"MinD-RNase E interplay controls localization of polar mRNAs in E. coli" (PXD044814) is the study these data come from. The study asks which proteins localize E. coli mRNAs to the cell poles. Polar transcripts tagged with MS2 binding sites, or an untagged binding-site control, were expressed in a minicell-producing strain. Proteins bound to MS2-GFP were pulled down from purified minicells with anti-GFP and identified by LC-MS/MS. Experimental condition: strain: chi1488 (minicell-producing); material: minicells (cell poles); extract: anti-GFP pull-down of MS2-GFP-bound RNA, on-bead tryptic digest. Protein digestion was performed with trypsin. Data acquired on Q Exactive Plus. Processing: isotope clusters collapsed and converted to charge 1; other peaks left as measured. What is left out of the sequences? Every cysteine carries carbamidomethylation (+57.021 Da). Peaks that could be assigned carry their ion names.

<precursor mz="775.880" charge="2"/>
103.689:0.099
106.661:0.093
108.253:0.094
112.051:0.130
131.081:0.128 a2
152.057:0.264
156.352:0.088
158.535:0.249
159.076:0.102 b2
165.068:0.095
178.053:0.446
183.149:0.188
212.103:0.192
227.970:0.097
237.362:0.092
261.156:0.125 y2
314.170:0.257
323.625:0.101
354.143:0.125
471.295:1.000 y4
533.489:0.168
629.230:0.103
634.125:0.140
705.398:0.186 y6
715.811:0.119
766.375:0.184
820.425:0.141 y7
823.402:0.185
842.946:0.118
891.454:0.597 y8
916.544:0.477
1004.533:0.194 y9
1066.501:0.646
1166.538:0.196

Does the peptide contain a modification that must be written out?
None.

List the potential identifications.
SAEQMLADYAPLNK, 0.99